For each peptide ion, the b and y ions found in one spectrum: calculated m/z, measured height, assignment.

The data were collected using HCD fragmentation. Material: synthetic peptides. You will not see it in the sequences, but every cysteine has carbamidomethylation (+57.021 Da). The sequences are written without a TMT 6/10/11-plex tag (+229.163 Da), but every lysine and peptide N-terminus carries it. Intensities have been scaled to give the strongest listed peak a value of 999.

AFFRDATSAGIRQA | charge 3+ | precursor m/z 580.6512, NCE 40
627.3275: 999 = b10 2+,
448.2757: 500 = b2,
702.3893: 480 = y7,
433.7397: 380 = b5 2+,
544.3202: 340 = y5,
683.8694: 340 = b11 2+,
615.3573: 310 = y6,
803.4370: 290 = y8,
301.2073: 250 = b1,
595.3442: 240 = b3,
874.4741: 240 = y9,
989.5010: 180 = y10,
598.8167: 140 = b9 2+,
376.2263: 130 = b4 2+,
563.2982: 120 = b8 2+,
720.3731: 110 = y13 2+,
487.2987: 100 = y4,
218.1135: 80 = y2,
1253.6476: 70 = b10,
519.7822: 60 = b7 2+,
374.2146: 50 = y3

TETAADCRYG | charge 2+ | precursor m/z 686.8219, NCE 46
555.2344: 999 = y4,
632.3453: 450 = b4,
818.4093: 360 = b6,
561.3082: 350 = b3,
460.2605: 320 = b2,
331.2179: 190 = b1,
703.3824: 160 = b5,
239.1026: 140 = y2,
395.2037: 80 = y3,
913.3832: 80 = y8,
812.3356: 70 = y7,
978.4400: 40 = b7

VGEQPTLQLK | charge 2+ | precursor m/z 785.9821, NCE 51
515.3027: 999 = b3,
329.2386: 859 = b1,
386.2601: 729 = b2,
376.2757: 450 = y1,
643.3613: 400 = b4,
489.3598: 170 = y2,
617.4184: 60 = y3,
740.4140: 50 = b5,
841.4617: 50 = b6,
730.5024: 20 = y4

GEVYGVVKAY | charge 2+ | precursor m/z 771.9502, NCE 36
645.8947: 999 = b8 2+,
834.4559: 959 = b6,
416.2343: 839 = b2,
735.3875: 719 = b5,
515.3027: 649 = b3,
933.5243: 619 = b7,
610.3762: 559 = y3,
865.5345: 539 = y6,
678.3660: 480 = b4,
681.4133: 480 = b9 2+,
709.4446: 470 = y4,
1028.5978: 450 = y7,
1127.6663: 180 = y8,
287.1917: 150 = b1,
808.5130: 110 = y5,
1256.7089: 60 = y9

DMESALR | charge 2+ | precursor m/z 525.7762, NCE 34
763.3494: 999 = b5,
175.1190: 969 = y1,
706.3552: 440 = y6,
692.3123: 400 = b4,
876.4334: 390 = b6,
446.2722: 380 = y4,
605.2802: 370 = b3,
345.1971: 280 = b1,
476.2376: 90 = b2,
575.3148: 70 = y5,
288.2030: 40 = y2,
359.2401: 30 = y3

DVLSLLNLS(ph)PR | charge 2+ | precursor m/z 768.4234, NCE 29
272.1717: 999 = y2,
870.5498: 110 = b6,
345.1971: 100 = b1,
984.5927: 90 = b7,
444.2656: 80 = b2,
175.1190: 70 = y1,
557.3496: 70 = b3,
757.4657: 70 = b5,
644.3817: 50 = b4,
1097.6768: 40 = b8,
439.1701: 30 = y3,
979.4973: 30 = y8

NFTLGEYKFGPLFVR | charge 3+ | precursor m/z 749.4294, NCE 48
344.2131: 999 = b1,
175.1190: 909 = y1,
491.2816: 390 = b2,
592.3292: 360 = b3,
706.4030: 170 = b8 2+,
688.4141: 160 = y6,
891.4774: 160 = b6,
762.4348: 130 = b5,
705.4133: 110 = b4,
835.4825: 110 = y7,
274.1874: 100 = y2,
631.3926: 90 = y5,
421.2558: 80 = y3,
808.4479: 80 = b10 2+,
1054.5406: 60 = b7,
779.9371: 50 = b9 2+,
678.4055: 20 = y9 2+,
596.8738: 10 = y8 2+,
771.4375: 10 = y11 2+,
1036.5847: 10 = b14 2+,
1355.8037: 10 = y9,
1541.8678: 10 = y11

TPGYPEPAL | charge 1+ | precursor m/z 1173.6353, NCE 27
843.4247: 999 = y8,
648.3555: 869 = b4,
874.4508: 500 = b6,
331.2179: 260 = b1,
526.2871: 220 = y5,
300.1918: 200 = y3,
1042.5406: 120 = b8,
485.2921: 80 = b3,
689.3505: 50 = y6,
745.4082: 30 = b5,
971.5035: 10 = b7

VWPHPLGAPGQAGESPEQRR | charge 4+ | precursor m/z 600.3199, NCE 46
515.3179: 999 = b2,
329.2386: 779 = b1,
175.1190: 300 = y1,
656.3237: 200 = y12 2+,
375.2184: 140 = b4 2+,
749.4296: 140 = b4,
720.3529: 100 = y14 2+,
386.7067: 90 = y6 2+,
612.3707: 80 = b3,
544.3162: 70 = b8 2+,
459.2786: 60 = y3,
508.7976: 60 = b7 2+,
607.7972: 60 = y11 2+,
776.8950: 50 = y15 2+,
230.1430: 40 = y3 2+,
772.4060: 40 = y6,
825.4213: 40 = y16 2+,
343.1906: 30 = y5 2+,
685.3740: 30 = y5,
423.7448: 20 = b5 2+,
479.7387: 20 = y8 2+,
480.2869: 20 = b6 2+,
579.2865: 20 = y10 2+,
691.8422: 20 = y13 2+,
958.4701: 20 = y8,
331.2201: 10 = y2,
621.3533: 10 = b10 2+,
1029.5072: 10 = y9

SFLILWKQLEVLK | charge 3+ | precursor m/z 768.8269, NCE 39
376.2757: 999 = y1,
577.3547: 799 = b3,
690.4388: 766 = b4,
803.5228: 599 = b5,
859.0263: 566 = b10 2+,
489.3598: 533 = y2,
673.9337: 533 = b7 2+,
737.9630: 533 = b8 2+,
464.2707: 500 = b2,
588.4282: 466 = y3,
717.4708: 466 = y4,
808.0210: 433 = y9 2+,
751.4789: 400 = y8 2+,
317.2022: 366 = b1,
830.5549: 333 = y5,
658.4393: 300 = y7 2+,
794.5050: 266 = b9 2+,
908.5605: 266 = b11 2+,
958.6135: 266 = y6,
864.5630: 233 = y10 2+,
921.1050: 133 = y11 2+,
965.1025: 100 = b12 2+,
989.6022: 100 = b6,
994.6393: 100 = y12 2+,
1315.8713: 67 = y7